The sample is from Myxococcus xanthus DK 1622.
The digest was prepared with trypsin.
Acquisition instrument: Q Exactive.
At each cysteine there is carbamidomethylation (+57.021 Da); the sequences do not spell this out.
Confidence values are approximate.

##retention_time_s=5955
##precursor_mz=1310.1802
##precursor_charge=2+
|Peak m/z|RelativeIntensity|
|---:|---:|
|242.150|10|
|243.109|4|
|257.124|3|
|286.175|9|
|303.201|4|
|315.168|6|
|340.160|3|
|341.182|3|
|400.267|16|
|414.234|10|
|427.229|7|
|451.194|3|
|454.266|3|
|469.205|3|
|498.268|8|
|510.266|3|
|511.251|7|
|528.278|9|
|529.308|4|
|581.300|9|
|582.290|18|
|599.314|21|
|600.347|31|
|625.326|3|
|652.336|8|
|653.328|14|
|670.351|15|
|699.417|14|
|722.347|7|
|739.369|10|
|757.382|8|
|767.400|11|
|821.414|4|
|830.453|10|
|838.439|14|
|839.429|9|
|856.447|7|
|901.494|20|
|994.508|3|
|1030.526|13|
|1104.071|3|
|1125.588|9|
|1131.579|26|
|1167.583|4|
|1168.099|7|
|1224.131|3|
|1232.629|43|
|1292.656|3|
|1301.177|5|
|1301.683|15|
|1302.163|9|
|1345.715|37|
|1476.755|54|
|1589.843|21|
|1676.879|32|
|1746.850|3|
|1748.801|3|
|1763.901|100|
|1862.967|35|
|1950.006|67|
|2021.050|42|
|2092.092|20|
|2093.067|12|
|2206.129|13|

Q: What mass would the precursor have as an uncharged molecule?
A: 2618.346 Da. Working: subtract the proton mass 1.00728 from the m/z, then multiply by 2.

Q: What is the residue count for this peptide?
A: 25 residues in total.

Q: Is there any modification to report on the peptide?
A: No reportable modification.

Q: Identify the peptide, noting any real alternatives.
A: TALQNAASVSSLMLTTEAMVAERPK (firm)

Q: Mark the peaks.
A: 400.267: y3, 529.308: y4, 600.347: y5, 699.417: y6, 830.453: y7, 901.494: y8, 1131.579: y10, 1232.629: y11, 1345.715: y12, 1476.755: y13, 1676.879: y15, 1763.901: y16, 1862.967: y17, 1950.006: y18, 2021.050: y19, 2092.092: y20, 2206.129: y21, 1167.583: y22²⁺, 1224.131: y23²⁺, 286.175: b3, 414.234: b4, 528.278: b5, 599.314: b6, 670.351: b7, 757.382: b8, 856.447: b9, 1030.526: b11, 510.266: b5-H2O, 511.251: b5-NH3, 581.300: b6-H2O, 582.290: b6-NH3, 652.336: b7-H2O, 653.328: b7-NH3, 739.369: b8-H2O, 838.439: b9-H2O, 839.429: b9-NH3, 1125.588: b12-H2O, 1301.177: precursor-H2O²⁺, 242.150: internal-LQ, 243.109: internal-QN, 257.124: internal-NAA, 427.229: internal-ALQN, 1301.683: precursor-H2O²⁺ iso1

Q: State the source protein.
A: Chaperonin GroEL 2 (groEL2, Q1D2S1), residues 500 to 524.

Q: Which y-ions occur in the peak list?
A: y3, y4, y5, y6, y7, y8, y10, y11, y12, y13, y15, y16, y17, y18, y19, y20, y21, y22 and y23.

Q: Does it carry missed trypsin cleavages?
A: No missed sites.

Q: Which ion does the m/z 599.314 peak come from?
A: It is b6 at m/z 599.314: the first 6 residues (TALQNA), charge 1+.